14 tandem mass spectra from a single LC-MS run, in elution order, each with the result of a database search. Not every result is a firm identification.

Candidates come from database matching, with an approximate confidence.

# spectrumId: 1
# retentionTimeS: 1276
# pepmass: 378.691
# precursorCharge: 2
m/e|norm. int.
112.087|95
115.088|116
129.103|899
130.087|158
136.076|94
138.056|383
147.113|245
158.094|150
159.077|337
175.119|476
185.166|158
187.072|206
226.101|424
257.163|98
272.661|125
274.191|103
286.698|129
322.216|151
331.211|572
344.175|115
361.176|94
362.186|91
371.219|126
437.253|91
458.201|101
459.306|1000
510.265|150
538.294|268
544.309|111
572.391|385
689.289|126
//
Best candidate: no confident match

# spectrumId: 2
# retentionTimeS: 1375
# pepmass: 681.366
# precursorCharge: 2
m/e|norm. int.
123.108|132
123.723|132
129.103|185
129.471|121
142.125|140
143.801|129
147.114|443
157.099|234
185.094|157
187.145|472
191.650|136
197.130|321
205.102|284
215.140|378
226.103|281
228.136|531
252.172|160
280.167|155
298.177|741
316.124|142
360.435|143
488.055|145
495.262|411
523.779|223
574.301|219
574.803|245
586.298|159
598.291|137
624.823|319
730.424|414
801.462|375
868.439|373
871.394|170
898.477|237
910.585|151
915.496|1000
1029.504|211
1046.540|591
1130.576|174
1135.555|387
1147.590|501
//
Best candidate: LTTMNANNNKIK
Match probability: 99%
Modified residues: none; Calculated mass: 1360.7133 Da
Assigned peaks:
ion	m/z
y(1)-H2O+	129.103
y(1)+	147.114
a(2)+	187.145
b(2)-H2O+	197.130
b(2)+	215.140
b(3)-H2O+	298.177
y(9)++	523.779
y(10)++	574.301
y(10)++ isotope	574.803
y(11)++	624.823
y(6)+	730.424
y(7)+	801.462
y(8)-NH3+	898.477
y(8)+	915.496
y(9)-NH3+	1029.504
y(9)+	1046.540
y(10)-NH3+	1130.576
y(10)+	1147.590

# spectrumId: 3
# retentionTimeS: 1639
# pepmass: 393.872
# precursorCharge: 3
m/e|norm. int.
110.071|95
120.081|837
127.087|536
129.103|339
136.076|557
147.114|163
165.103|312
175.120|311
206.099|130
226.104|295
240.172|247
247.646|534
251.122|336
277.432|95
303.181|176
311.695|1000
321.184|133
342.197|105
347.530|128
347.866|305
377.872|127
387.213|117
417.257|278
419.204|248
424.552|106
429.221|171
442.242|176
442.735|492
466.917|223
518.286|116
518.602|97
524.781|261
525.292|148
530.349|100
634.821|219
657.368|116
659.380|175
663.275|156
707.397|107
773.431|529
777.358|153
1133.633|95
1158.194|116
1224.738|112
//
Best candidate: MFQNEINKR
Match probability: 95%
Modified residues: none; Calculated mass: 1178.5866 Da
Assigned peaks:
ion	m/z
imm(F)	120.081
y(1)+	175.120
a(2)+	251.122
y(5)-H2O++	321.184
y(6)++	387.213
y(3)+	417.257
y(7)-H2O++	442.242
y(7)-NH3++	442.735
y(8)++	524.781
y(4)+	530.349
y(5)+	659.380
y(6)+	773.431

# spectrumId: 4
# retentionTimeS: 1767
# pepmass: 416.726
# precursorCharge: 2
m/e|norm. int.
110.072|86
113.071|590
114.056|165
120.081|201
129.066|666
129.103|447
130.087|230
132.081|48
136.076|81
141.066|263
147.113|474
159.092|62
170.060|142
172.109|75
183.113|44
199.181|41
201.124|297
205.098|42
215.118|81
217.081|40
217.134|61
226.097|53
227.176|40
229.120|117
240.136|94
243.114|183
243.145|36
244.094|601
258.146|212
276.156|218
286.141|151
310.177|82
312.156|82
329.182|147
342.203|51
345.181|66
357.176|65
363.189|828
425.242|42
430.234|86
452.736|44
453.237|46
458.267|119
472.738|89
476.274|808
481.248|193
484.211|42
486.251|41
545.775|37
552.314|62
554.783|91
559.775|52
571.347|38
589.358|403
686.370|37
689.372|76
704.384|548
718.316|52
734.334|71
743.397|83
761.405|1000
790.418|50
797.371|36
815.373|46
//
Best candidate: AGDILSEK
Match probability: 99%
Modified residues: none; Calculated mass: 831.4338 Da
Assigned peaks:
ion	m/z
b(2)+	129.066
y(1)-H2O+	129.103
y(1)-NH3+	130.087
y(1)+	147.113
LS-H2O internal	183.113
IL-CO internal	199.181
LS internal	201.124
SE internal	217.081
IL internal	227.176
DI internal	229.120
b(3)+	244.094
y(2)-H2O+	258.146
y(2)+	276.156
GDI internal	286.141
a(4)+	329.182
DIL internal	342.203
y(3)-H2O+	345.181
b(4)+	357.176
y(3)+	363.189
y(4)-H2O+	458.267
y(4)+	476.274
y(5)-H2O+	571.347
y(5)+	589.358
y(6)-H2O+	686.370
y(6)+	704.384
y(7)-H2O+	743.397
y(7)+	761.405

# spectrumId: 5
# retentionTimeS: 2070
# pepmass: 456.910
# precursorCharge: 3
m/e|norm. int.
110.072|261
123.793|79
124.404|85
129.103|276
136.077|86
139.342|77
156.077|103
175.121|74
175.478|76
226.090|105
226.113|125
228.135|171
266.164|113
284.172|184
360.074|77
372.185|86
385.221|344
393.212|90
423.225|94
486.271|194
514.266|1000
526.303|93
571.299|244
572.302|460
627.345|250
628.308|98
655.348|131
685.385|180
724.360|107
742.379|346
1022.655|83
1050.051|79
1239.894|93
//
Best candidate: RLDEISEELHK
Match probability: 99%
Modified residues: none; Calculated mass: 1367.7045 Da
Assigned peaks:
ion	m/z
imm(H)	110.072
y(1)-H2O+	129.103
y(2)-H2O+	266.164
y(2)+	284.172
b(3)+	385.221
a(4)+	486.271
b(4)+	514.266
y(4)+	526.303
b(5)+	627.345
y(5)+	655.348
y(6)-H2O+	724.360
y(6)+	742.379

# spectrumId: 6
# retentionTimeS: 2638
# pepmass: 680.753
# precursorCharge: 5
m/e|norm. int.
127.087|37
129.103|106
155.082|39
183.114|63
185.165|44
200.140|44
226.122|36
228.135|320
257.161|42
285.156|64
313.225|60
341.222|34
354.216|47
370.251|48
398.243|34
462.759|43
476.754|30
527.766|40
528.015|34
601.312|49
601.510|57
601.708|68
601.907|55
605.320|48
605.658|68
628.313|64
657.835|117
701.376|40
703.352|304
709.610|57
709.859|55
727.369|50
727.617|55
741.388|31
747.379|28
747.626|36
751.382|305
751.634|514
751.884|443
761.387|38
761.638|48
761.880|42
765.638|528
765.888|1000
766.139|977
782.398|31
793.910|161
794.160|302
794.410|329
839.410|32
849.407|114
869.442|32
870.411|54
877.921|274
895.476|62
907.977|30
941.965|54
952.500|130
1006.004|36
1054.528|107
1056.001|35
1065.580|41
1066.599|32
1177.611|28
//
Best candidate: AGVIGPAGNRGATGLPGAKGPNGDTGRPGEPGLM[Oxidation]GAR
Match probability: 70%
Other contenders: AGVIGPAGNRGATGLPGAKGPNGDTGRP[Oxidation]GEPGLMGAR 15%; something else 15%
Positional isomers that this scan does not fully resolve.
Assigned peaks for the first candidate:
ion	m/z
a(3)+	200.140
b(3)+	228.135
a(4)+	313.225
b(4)+	341.222
b(5)+	398.243
y(19)+++	628.313
y(13)++	657.835
y(22)+++	703.352
y(17)++	849.407
y(18)++	877.921
y(19)++	941.965
y(21)++	1006.004
y(22)++	1054.528

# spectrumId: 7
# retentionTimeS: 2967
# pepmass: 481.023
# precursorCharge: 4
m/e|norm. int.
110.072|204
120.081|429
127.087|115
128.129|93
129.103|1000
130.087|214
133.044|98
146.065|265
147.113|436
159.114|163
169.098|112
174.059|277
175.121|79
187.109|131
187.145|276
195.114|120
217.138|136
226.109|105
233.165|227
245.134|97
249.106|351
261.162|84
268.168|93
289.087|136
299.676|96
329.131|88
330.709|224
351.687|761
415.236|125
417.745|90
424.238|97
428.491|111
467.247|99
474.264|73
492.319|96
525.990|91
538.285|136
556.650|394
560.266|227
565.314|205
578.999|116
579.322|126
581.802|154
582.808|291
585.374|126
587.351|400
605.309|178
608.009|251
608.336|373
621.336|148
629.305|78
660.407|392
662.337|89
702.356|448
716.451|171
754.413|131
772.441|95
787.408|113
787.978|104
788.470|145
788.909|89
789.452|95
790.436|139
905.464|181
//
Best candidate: VSC[Carbamidomethyl]TTRLSVKEPAVFVK
Match probability: 98%
Modified residues: carbamidomethylation on C3; Calculated mass: 1920.0503 Da
Assigned peaks:
ion	m/z
imm(F)	120.081
y(1)-H2O+	129.103
y(1)-NH3+	130.087
imm(C(cam))	133.044
y(1)+	147.113
a(2)+	159.114
b(2)-H2O+	169.098
b(2)+	187.109
PAV internal	268.168
b(3)-H2O+	329.131
y(6)++	330.709
PAVF internal	415.236
y(4)+	492.319
y(15)+++	578.999
y(16)+++	608.009
y(6)+	660.407
y(7)-NH3+	772.441
y(14)++	787.978
y(7)+	789.452
b(8)+	905.464

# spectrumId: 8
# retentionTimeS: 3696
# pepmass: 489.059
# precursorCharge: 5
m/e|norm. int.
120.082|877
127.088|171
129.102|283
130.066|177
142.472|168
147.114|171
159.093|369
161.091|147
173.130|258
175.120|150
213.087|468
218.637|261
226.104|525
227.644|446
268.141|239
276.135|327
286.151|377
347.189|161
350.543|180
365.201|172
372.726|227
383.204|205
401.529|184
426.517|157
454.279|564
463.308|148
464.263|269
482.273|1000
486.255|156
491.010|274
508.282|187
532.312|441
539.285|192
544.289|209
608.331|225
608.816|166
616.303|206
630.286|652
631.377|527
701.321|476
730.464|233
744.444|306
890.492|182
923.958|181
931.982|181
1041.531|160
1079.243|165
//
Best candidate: ERPVPDTSDRIVWC[Carbamidomethyl]VVGKAEK
Match probability: 90%
Modified residues: carbamidomethylation on C14; Calculated mass: 2440.2533 Da
Assigned peaks:
ion	m/z
y(1)-H2O+	129.102
y(2)-NH3++	130.066
y(1)+	147.114
imm(W)	159.093
b(2)-H2O+	268.141
b(2)+	286.151
y(3)+	347.189
b(3)+	383.204
a(4)+	454.279
b(4)-H2O+	464.263
b(4)+	482.273
y(5)+	532.312
y(6)+	631.377
y(8)+	890.492
y(16)++	931.982

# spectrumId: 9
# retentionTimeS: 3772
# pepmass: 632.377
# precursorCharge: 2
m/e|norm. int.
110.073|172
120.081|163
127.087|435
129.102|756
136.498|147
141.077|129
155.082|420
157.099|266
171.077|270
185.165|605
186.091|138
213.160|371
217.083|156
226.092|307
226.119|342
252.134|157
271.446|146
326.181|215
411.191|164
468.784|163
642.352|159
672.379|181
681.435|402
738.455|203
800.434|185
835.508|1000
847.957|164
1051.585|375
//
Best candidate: VLDTPGPPINLK
Match probability: 90%
Modified residues: none; Calculated mass: 1262.7234 Da
Assigned peaks:
ion	m/z
y(1)-H2O+	129.102
a(2)+	185.165
b(2)+	213.160
PGP internal	252.134
y(9)++	468.784
y(6)+	681.435
y(7)+	738.455
y(8)+	835.508
y(10)+	1051.585

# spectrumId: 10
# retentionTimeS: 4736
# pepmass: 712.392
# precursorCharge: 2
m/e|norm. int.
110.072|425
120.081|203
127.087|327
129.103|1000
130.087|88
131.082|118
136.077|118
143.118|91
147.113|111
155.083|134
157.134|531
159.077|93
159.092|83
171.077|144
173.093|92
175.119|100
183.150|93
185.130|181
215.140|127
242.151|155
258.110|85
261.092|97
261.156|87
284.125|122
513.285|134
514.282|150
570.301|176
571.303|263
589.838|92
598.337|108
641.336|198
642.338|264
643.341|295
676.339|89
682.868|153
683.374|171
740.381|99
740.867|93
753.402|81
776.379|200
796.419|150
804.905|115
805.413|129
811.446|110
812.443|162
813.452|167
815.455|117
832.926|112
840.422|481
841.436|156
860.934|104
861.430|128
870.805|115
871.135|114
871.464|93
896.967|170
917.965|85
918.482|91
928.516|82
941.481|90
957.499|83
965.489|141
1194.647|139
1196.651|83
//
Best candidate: no reliable match

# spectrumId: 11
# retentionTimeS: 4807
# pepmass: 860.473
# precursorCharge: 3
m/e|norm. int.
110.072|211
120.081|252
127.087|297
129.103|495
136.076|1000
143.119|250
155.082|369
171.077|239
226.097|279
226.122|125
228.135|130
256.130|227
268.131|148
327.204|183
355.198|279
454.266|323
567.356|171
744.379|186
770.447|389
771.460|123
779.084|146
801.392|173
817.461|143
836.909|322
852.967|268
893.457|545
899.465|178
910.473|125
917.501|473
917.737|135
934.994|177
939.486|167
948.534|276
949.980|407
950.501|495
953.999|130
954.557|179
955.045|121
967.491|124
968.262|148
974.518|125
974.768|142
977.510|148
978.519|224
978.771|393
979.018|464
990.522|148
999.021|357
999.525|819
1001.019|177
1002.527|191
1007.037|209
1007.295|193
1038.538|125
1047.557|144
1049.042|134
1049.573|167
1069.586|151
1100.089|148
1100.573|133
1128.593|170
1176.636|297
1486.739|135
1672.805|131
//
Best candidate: AGVPGTVVILADGSSADDAIGPARELK
Match probability: 90%
Modified residues: none; Calculated mass: 2578.3602 Da
Assigned peaks:
ion	m/z
y(1)-H2O+	129.103
b(3)+	228.135
PGT internal	256.130
VPGT internal	355.198
PGTVV internal	454.266
y(7)+	770.447
y(16)++	801.392
y(17)++	836.909
y(18)++	893.457
y(19)++	949.980
y(9)+	954.557
y(20)-H2O++	990.522
y(20)++	999.525
y(10)+	1069.586
y(24)++	1176.636
y(15)+	1486.739
y(17)+	1672.805

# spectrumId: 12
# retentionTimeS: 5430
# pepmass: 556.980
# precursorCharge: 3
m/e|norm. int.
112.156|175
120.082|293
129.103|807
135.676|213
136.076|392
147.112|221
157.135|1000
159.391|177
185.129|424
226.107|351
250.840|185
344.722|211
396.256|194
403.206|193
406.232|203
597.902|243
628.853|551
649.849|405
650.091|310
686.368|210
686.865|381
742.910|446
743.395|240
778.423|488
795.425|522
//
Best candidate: LAIDYGIKFLETSAK
Match probability: 99%
Modified residues: none; Calculated mass: 1667.9134 Da
Assigned peaks:
ion	m/z
imm(F)	120.082
y(1)-H2O+	129.103
imm(Y)	136.076
y(1)+	147.112
a(2)+	157.135
b(2)+	185.129
y(4)+	406.232
y(11)++	628.853
y(12)++	686.368
y(13)++	742.910
y(14)++	778.423
y(7)+	795.425

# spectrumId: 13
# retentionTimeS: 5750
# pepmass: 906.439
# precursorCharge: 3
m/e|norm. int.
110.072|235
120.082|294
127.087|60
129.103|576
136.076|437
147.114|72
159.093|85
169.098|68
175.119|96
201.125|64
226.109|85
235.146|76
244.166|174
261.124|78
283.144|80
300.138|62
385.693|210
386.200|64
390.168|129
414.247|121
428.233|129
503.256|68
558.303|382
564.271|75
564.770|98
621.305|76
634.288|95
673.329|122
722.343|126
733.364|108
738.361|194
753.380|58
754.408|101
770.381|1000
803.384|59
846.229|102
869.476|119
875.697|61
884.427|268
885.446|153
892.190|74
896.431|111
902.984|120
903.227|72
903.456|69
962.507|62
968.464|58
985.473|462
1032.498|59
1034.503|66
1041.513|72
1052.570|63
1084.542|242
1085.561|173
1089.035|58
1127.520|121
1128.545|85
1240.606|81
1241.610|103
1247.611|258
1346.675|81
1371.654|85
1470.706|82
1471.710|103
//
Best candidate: YFKPAMPYELMVYVTNPDGSPAAR
Match probability: 90%
Modified residues: none; Calculated mass: 2716.3029 Da
Assigned peaks:
ion	m/z
imm(F)	120.082
imm(Y)	136.076
PA internal	169.098
y(1)+	175.119
VT internal	201.125
PY internal	261.124
a(2)+	283.144
PAM internal	300.138
y(8)++	385.693
PYE internal	390.168
y(4)+	414.247
KPAM internal	428.233
y(6)+	558.303
b(9)++	564.271
b(9)++ isotope	564.770
PYELM internal	634.288
y(7)+	673.329
PYELMV internal	733.364
b(6)+	738.361
y(8)+	770.381
y(9)+	884.427
y(10)+	985.473
y(11)+	1084.542
b(9)+	1127.520
b(10)+	1240.606
b(10)+ isotope	1241.610
y(12)+	1247.611
y(13)+	1346.675
b(11)+	1371.654
b(12)+	1470.706
b(12)+ isotope	1471.710

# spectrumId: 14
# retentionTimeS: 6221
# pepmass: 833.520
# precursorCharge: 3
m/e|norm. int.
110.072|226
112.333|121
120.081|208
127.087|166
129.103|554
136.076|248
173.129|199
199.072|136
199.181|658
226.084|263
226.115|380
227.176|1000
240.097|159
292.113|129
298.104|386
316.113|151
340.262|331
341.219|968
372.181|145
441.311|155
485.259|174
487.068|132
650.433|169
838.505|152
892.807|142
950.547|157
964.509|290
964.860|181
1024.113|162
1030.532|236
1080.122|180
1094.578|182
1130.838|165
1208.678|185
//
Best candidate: LLLLEELSLADNAIVKLPVLPPK
Match probability: 60%
Other contenders: something else 40%
Assigned peaks:
ion	m/z
y(1)-H2O+	129.103
a(2)+	199.181
b(2)+	227.176
b(3)+	340.262
y(3)+	341.219
LEE internal	372.181
LLEE internal	485.259
y(6)+	650.433
y(18)-NH3++	950.547
y(20)++	1080.122

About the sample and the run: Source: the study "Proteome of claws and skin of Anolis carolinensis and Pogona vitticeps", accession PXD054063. Species listed for the study: Anolis carolinensis and Pogona vitticeps. Recorded for this sample: material: back skin. Cleaved with trypsin. These are HCD spectra acquired on Orbitrap Exploris 480.